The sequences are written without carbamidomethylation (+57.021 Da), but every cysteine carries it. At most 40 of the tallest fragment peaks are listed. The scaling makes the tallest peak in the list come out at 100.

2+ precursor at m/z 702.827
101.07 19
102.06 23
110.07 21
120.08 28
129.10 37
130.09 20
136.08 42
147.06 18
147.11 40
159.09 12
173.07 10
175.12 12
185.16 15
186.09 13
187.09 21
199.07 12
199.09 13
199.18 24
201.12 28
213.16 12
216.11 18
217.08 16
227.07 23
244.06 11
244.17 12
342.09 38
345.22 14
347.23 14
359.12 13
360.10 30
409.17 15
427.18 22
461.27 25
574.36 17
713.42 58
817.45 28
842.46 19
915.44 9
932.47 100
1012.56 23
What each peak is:
147.11: y1
347.23: y3
461.27: y4
574.36: y5
817.45: y7
932.47: y8
360.10: b3
129.10: y1-H2O
130.09: y1-NH3
915.44: y8-NH3
227.07: b2-H2O
342.09: b3-H2O
102.06: a1
217.08: a2
201.12: internal-SI
359.12: internal-DNE
Likeliest peptide: EDDIDNEINSIK
Posterior probability: 99%
Formula: C57H93N15O26 | Monoisotopic mass: 1403.6416 Da | Bonds covered: 7 of 11 | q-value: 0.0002 | Neutral mass: 1403.639 Da | Order taken from the database: E1-D3, N6-E7, S10-I11

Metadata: The specimen is from Trypanosoma brucei. The digesting enzyme was trypsin. Recorded on Q Exactive. Peaks come from MaxQuant's processed lists, in which most multiply charged fragments are given as 1+.